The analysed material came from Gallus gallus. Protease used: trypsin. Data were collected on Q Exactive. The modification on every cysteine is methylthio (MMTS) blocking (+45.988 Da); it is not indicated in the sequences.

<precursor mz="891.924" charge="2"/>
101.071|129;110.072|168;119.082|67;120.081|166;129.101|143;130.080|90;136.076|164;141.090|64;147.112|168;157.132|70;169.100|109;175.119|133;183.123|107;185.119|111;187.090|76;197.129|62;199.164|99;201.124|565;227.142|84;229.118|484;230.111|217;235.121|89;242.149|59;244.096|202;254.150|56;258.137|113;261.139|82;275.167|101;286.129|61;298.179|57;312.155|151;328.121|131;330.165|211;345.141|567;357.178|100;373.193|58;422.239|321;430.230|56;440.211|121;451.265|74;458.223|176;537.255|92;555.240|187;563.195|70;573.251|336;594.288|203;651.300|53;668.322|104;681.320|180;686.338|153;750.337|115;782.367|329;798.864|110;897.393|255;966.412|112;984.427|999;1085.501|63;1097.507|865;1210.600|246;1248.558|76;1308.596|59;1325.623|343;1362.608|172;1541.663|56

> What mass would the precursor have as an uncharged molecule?
Multiplying (m/z − 1.00728) by 2 gives a neutral mass of 1781.833 Da.

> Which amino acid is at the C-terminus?
It is lysine (K).

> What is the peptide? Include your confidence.
DLTQDIISDTSGDFQK
Certainty: very strong, 99%
Lower-ranked matches: none

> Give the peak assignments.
{"984.427": "y9", "1097.507": "y10", "345.141": "TQD internal", "201.124": "a2", "229.118": "b2", "1325.623": "y12", "573.251": "b5", "782.367": "y7", "422.239": "y3", "897.393": "y8", "1210.600": "y11", "230.111": "TQ internal", "330.165": "b3", "594.288": "y5", "555.240": "b5-H2O", "681.320": "y6", "458.223": "b4", "147.112": "y1", "120.081": "imm F", "686.338": "b6", "312.155": "b3-H2O", "129.101": "y1-H2O", "101.071": "imm Q", "440.211": "b4-H2O", "966.412": "y9-H2O", "668.322": "b6-H2O", "357.178": "QDI internal", "1085.501": "b10-NH3", "1308.596": "y12-NH3", "430.230": "a4"}

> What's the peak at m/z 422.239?
The signal at m/z 422.239 is annotated y3: the last 3 residues (FQK), charge 1+.

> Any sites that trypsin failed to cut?
It has none.

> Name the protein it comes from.
Annexin (Q6QAZ9), residues 158 to 173.